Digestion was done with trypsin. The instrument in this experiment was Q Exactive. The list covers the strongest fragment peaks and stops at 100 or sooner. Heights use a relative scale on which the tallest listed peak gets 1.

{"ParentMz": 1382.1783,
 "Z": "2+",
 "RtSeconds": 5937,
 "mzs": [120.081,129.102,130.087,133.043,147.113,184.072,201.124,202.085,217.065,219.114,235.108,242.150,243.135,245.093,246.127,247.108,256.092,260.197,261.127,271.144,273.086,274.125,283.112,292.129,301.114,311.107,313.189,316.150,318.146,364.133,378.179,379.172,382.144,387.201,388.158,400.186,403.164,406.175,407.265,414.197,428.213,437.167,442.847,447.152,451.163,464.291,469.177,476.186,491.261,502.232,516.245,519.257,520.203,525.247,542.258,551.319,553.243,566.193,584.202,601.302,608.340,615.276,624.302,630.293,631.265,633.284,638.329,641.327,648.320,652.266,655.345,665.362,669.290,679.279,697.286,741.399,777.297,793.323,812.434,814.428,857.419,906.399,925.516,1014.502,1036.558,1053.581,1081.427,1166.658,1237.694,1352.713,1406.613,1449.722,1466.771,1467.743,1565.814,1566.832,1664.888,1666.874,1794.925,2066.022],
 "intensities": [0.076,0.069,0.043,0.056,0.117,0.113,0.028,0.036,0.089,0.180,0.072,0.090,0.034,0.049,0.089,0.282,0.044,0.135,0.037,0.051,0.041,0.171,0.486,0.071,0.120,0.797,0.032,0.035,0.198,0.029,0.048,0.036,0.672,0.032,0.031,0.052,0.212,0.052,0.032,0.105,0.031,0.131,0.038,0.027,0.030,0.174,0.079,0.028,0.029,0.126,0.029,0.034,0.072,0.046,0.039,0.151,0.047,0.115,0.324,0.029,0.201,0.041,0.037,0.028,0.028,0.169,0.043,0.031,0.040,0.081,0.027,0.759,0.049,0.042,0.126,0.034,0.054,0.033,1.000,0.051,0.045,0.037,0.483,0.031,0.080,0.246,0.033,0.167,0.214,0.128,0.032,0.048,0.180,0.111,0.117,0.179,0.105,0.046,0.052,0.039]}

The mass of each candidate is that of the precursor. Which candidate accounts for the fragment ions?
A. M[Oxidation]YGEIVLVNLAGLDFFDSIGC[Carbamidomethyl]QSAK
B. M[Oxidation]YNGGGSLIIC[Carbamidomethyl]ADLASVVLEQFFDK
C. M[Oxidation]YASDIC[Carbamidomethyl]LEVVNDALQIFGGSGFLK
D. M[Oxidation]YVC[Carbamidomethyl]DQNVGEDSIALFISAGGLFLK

M[Oxidation]YASDIC[Carbamidomethyl]LEVVNDALQIFGGSGFLK, labeled C. Matched fragment ions of the b and y series: 2 for A, 2 for B, 20 for C and 4 for D.

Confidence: almost certain
Fragment annotation: 812.434: y8, 311.107: b2, 665.362: y7, 382.144: b3, 283.112: a2, 925.516: y9, 584.202: b5, 247.108: b2-CH4SO, 1053.581: y10, 1237.694: y12, 403.164: int(C[Carbamidomethyl]LE), 608.340: y6, 318.146: b3-CH4SO, 1466.771: y14, 464.291: y4, 274.125: int(IC[Carbamidomethyl]), 633.284: b6-CH4SO, 1166.658: y11, 551.319: y5, 260.197: y2, 437.167: int(YASD), 1352.713: y13, 502.232: int(DIC[Carbamidomethyl]L), 697.286: b6, 301.114: int(NDA), 147.113: y1, 566.193: b5-H2O, 1664.888: y16, 414.197: int(NDAL), 242.150: int(LQ), 246.127: int(IC[Carbamidomethyl]-CO), 469.177: b4, 120.081: imm F, 520.203: b5-CH4SO, 235.108: int(YA), 292.129: int(SGF), 129.102: y1-H2O, 133.043: imm C(cam), 400.186: int(VNDA), 669.290: a6, 130.087: y1-NH3, 679.279: b6-H2O, 906.399: b8-CH4SO, 316.150: int(SDI), 243.135: int(LE), 793.323: b7-CH4SO, 1081.427: b9-H2O, 313.189: int(VVN), 407.265: y3, 428.213: int(VVND), 451.163: b4-H2O, 364.133: b3-H2O, 516.245: int(IC[Carbamidomethyl]LE)